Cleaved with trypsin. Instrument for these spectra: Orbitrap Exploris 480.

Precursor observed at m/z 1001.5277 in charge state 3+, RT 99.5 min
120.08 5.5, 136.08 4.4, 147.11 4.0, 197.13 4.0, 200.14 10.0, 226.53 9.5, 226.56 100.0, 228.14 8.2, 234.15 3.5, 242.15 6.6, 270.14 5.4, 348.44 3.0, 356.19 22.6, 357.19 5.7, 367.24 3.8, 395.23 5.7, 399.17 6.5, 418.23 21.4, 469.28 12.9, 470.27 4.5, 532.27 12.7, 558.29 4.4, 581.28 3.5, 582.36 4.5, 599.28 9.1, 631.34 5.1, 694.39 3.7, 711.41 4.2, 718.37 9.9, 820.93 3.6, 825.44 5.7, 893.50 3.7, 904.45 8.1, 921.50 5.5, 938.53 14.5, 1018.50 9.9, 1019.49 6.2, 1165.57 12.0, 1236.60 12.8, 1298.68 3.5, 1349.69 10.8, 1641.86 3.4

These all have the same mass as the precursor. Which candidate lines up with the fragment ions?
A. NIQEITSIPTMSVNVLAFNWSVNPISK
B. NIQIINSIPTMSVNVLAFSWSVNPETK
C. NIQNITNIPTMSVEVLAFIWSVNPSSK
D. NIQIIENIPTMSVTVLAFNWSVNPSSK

D
Matching b and y ions: 4 for A, 5 for B, 9 for C and 18 for D.

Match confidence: near certain
Peak labels:
F immonium 120.08
y1 147.11
a2 200.14
b2 228.14
y2 234.15
int. IQ 242.15
b3 356.19
y4 418.23
b4 469.28
y5 532.27
b5 582.36
y6 631.34
b6-17 694.39
b6 711.41
y7 718.37
b7 825.44
y8 904.45
b8-17 921.50
b8 938.53
y9 1018.50
y10 1165.57
y11 1236.60
y12 1349.69